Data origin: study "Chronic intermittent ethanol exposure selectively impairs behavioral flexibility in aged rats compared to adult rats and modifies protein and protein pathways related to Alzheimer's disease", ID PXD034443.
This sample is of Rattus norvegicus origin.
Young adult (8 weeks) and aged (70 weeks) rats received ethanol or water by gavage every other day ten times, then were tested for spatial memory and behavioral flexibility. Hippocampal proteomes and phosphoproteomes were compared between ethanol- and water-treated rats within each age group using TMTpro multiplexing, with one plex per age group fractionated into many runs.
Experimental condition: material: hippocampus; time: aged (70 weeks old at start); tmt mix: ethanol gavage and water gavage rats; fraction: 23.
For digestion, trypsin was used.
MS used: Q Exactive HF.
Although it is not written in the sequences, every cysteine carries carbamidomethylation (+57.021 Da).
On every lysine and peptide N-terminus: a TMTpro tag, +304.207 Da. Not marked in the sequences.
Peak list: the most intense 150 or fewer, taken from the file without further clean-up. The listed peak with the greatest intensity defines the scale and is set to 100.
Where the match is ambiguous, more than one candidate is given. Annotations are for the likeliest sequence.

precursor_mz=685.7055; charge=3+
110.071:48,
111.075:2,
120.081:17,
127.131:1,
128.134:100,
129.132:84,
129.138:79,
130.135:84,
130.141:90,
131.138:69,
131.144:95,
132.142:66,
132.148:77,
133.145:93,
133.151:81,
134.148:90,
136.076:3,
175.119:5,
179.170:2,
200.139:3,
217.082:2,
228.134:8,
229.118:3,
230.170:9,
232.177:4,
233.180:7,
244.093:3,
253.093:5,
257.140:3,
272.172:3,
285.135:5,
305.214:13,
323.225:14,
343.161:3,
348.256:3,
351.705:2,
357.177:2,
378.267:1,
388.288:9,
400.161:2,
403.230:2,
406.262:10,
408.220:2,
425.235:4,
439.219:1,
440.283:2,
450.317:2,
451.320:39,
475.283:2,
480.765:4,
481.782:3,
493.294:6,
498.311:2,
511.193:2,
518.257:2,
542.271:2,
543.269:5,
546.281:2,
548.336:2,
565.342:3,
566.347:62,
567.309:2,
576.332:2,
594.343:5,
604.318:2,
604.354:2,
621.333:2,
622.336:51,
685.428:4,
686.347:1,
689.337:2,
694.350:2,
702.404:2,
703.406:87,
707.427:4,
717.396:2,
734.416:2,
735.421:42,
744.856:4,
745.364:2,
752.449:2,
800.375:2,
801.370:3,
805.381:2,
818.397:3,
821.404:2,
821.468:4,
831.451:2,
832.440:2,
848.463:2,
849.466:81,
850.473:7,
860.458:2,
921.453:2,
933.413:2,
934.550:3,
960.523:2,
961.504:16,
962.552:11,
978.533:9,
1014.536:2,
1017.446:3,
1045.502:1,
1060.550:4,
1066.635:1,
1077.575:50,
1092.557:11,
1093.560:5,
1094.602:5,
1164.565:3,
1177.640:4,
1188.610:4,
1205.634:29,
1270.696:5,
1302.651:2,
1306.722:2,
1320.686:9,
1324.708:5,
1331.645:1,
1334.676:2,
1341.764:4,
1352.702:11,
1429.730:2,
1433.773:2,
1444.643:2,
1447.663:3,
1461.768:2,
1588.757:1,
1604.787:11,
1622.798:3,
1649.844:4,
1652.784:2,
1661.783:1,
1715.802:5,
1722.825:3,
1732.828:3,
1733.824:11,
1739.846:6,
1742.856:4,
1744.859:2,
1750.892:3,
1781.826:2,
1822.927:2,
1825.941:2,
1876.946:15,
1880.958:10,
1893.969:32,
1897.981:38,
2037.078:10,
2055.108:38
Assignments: 128.134 [tag reporter]; 131.144 [tag reporter]; 133.145 [tag reporter]; 134.148 [tag reporter]; 130.141 [tag reporter]; 703.406 [y3]; 130.135 [tag reporter]; 129.132 [tag reporter]; 849.466 [b5]; 133.151 [tag reporter]; 129.138 [tag reporter]; 132.148 [tag reporter]; 131.138 [tag reporter]; 132.142 [tag reporter]; 566.347 [y2]; 622.336 [b3]; 1077.575 [b7]; 110.071 [Imm-H]; 735.421 [b4]; 451.320 [y1]; 2055.108 [precursor]; 1205.634 [b8]; 120.081 [Imm-F]; 961.504 [y5-NH3]; 305.214 [intact tag]; 962.552 [b6]; 1352.702 [b9]; 1604.787 [b11]; 406.262 [b1]; 1320.686 [y8]; 978.533 [y5]; 228.134 [internal LN]; 850.473 [b5 isotope]; 493.294 [b2]; 594.343 [a3]; 253.093 [internal HD]; 1324.708 [a9]; 285.135 [internal FH]; 707.427 [a4]; 821.468 [a5]; 1177.640 [a8]; 1188.610 [b8-NH3]; 480.765 [y5-H2O 2+]; 1649.844 [y11]; 1060.550 [b7-NH3]; 257.140 [internal FH-CO]; 200.139 [internal LN-CO]; 244.093 [internal DQ]; 343.161 [internal NLD]; 934.550 [a6]; 229.118 [internal LD]; 960.523 [y5-H2O]; 357.177 [internal ELN]; 832.440 [b5-NH3]; 111.075 [Imm-H isotope]; 475.283 [b2-H2O]; 1433.773 [y9]; 400.161 [internal FHD]; 831.451 [b5-H2O]; 548.336 [y2-H2O]; 217.082 [internal SE]; 378.267 [a1]; 127.131 [tag reporter]
Best match: TSELNLDQFHDK
How sure: confident
Close rivals: none
Modifications: only the fixed ones
Formula: C78[13C]14H145N19[15N]4O29
Mass error: +0.8 ppm
Share of listed intensity explained: 83%
Bond coverage: 11 of 11
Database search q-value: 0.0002
Organism: Rattus norvegicus